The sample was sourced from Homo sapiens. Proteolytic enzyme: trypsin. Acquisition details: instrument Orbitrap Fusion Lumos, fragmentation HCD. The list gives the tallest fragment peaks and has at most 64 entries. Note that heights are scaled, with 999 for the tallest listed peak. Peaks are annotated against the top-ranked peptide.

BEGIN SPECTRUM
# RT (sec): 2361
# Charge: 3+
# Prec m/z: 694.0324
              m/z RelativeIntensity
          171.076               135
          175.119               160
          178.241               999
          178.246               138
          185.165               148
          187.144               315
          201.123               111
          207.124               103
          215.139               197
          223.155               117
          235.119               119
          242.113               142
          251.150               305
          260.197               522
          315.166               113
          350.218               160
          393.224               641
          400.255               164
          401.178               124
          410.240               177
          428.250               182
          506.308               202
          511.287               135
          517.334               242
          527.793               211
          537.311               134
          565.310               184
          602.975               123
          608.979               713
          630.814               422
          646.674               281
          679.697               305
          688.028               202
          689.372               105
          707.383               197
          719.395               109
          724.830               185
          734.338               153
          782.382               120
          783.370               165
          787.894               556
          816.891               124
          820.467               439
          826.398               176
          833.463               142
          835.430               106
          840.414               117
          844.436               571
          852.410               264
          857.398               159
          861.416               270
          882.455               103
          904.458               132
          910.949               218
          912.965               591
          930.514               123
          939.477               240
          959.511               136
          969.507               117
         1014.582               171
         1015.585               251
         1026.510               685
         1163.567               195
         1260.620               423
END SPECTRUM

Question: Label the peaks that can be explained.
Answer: y2 = 260.197, y5 = 517.334, y7 = 719.395, y8 = 882.455, y9 = 939.477, y10 = 1026.510, y11 = 1163.567, y12 = 1260.620, y12²⁺ = 630.814, y15²⁺ = 787.894, y16²⁺ = 844.436, y17²⁺ = 912.965, y17³⁺ = 608.979, y18²⁺ = 969.507, y18³⁺ = 646.674, b3 = 393.224, b4 = 506.308, b6 = 707.383, b7 = 820.467, b9²⁺ = 527.793, b14²⁺ = 782.382, b16²⁺ = 861.416, b17²⁺ = 910.949, y16-H2O²⁺ = 835.430, y17-NH3²⁺ = 904.458, b6-H2O = 689.372, b15-H2O²⁺ = 816.891, b16-H2O²⁺ = 852.410, p-H2O³⁺ = 688.028, internal LS = 201.123, internal PH-CO = 207.124, internal IH-CO = 223.155, internal PH = 235.119, internal IH = 251.150, internal LSN = 315.166, internal LSNL = 428.250

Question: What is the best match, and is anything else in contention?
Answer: [+43.0058]-VIHLSNLPHSGYSDSAVLK (0.85)